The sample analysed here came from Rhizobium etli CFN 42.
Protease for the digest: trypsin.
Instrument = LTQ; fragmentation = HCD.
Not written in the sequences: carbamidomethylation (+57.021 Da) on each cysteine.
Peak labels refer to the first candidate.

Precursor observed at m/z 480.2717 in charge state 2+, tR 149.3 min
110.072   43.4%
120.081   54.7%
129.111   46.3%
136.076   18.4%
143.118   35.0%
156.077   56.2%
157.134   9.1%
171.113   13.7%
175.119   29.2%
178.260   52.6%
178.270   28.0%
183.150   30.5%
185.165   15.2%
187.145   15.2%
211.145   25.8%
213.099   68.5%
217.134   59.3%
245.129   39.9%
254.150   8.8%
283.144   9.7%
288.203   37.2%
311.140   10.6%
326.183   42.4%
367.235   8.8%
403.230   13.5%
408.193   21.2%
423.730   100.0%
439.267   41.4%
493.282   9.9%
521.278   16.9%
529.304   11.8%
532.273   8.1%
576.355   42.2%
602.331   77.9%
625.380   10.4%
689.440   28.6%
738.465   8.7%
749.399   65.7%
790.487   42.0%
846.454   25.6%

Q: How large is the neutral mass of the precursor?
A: It is 958.529 Da, since (m/z − 1.00728) × 2 gives that value.

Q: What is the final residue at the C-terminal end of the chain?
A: Histidine, i.e. H.

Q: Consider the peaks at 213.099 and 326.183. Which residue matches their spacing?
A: The observed gap, 113.084, agrees with the residue mass of leucine or isoleucine (L/I), 113.084.

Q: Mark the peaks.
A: 156.077 (y1), 213.099 (y2), 326.183 (y3), 439.267 (y4), 602.331 (y5), 749.399 (y6), 846.454 (y7), 423.730 (y7(2+)), 211.145 (b2), 521.278 (b4), 183.150 (a2), 493.282 (a4), 143.118 (internal-LG-CO), 171.113 (internal-LG), 217.134 (internal-PF-CO), 245.129 (internal-PF), 283.144 (internal-FY-CO), 311.140 (internal-FY), 408.193 (internal-PFY), 110.072 (immonium H), 120.081 (immonium F), 136.076 (immonium Y)

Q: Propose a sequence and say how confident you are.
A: LPFYLLGH [99%]

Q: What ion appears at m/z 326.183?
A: That's y3 at m/z 326.183, in other words the last 3 residues (LGH), charge 1+.

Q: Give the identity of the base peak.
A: The annotation at m/z 423.730 is y7(2+), which stands for the last 7 residues (PFYLLGH), charge 2+.

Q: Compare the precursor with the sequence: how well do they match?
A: The deviation from the calculated m/z of 480.2711 is +1.3 ppm.